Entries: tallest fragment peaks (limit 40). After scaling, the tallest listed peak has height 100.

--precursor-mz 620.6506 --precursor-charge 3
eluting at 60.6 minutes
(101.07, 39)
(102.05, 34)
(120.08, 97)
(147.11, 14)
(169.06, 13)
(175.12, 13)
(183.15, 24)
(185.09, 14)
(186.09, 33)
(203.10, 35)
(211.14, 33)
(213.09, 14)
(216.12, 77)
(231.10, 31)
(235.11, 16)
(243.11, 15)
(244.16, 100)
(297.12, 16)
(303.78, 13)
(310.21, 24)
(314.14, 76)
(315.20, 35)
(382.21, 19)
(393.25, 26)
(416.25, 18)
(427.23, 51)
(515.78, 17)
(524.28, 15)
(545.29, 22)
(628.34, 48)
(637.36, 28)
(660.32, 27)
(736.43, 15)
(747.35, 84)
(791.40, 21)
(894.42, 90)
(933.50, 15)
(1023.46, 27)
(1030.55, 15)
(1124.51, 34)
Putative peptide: ANQLPLVTEFSDETAPK
Match probability: 99%
Chemical formula: C82H130N20O29; Monoisotopic mass: 1858.9313 Da; Explained intensity: 79%; Bond coverage: 15 of 16; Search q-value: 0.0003; Protein match: Protein disulfide-isomerase (LOC116295368, A0A6P8I2E5); Position in protein: 227-243
Labelled peaks: 101.07 is Q immonium, 102.05 is E immonium, 120.08 is F immonium, 147.11 is y1, 169.06 is b2-NH3, 183.15 is internal LP-CO, 186.09 is b2, 203.10 is internal TE-CO, 211.14 is internal LP, 213.09 is internal TE-H2O, 231.10 is internal TE, 235.11 is internal FS, 243.11 is internal NQ, 244.16 is y2, 297.12 is b3-NH3, 310.21 is internal PLV, 314.14 is b3, 315.20 is y3, 416.25 is y4, 427.23 is b4, 524.28 is b5, 545.29 is y5, 637.36 is b6, 660.32 is y6, 736.43 is b7, 747.35 is y7, 894.42 is y8, 1023.46 is y9, 1124.51 is y10

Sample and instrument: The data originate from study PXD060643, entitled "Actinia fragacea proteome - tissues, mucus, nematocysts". The material is from Actinia fragacea. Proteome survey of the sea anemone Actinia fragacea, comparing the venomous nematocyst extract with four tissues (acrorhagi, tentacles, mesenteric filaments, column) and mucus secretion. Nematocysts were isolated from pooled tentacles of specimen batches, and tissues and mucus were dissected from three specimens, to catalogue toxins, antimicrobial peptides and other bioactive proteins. Proteins were subjected to digestion with trypsin. Setup: Q Exactive HF, HCD.